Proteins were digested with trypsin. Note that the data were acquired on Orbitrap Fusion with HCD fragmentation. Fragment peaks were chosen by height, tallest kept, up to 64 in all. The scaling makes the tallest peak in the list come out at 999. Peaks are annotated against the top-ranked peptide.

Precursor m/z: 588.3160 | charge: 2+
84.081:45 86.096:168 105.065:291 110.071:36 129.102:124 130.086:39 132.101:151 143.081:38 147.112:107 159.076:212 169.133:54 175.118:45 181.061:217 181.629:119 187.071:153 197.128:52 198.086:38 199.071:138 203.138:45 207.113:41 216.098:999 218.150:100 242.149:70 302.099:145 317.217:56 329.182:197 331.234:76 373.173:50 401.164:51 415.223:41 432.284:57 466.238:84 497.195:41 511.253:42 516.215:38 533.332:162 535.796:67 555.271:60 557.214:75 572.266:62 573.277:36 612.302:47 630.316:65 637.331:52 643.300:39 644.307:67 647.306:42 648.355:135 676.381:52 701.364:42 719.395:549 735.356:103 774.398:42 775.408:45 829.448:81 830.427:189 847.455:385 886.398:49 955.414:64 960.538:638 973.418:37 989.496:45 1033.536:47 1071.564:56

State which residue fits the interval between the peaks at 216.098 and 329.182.
The residue matching the gap of 113.084 is leucine or isoleucine (L/I), residue mass 113.084.

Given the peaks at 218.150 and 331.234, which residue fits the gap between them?
Gap of 113.084 observed, consistent with residue mass 113.084 for leucine or isoleucine (L/I).

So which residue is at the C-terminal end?
K, that is, lysine.

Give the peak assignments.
{"147.112": "y1", "218.150": "y2", "331.234": "y3", "432.284": "y4", "533.332": "y5", "648.355": "y6", "719.395": "y7", "847.455": "y8", "960.538": "y9", "216.098": "b2", "329.182": "b3", "643.300": "b6", "129.102": "y1-H2O", "130.086": "y1-NH3", "829.448": "y8-H2O", "830.427": "y8-NH3", "415.223": "y8-H2O(2+)", "1071.564": "y10-NH3", "535.796": "y10-H2O(2+)", "198.086": "b2-H2O", "199.071": "b2-NH3", "511.253": "b5-NH3", "159.076": "int. AD-CO", "187.071": "int. AD", "242.149": "int. QL", "84.081": "imm K-NH3", "86.096": "imm L/I"}

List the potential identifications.
SQLQADTTLAK (confidence 0.99)

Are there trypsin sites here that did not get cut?
Missed sites: 0.

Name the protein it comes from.
Root phototropism protein 2 (RPT2, Q682S0), residues 493 to 503 (not unique: other genes encoding it, 4).

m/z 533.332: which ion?
It is y5 at m/z 533.332: the last 5 residues (TTLAK), charge 1+.

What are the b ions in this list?
b2, b3 and b6.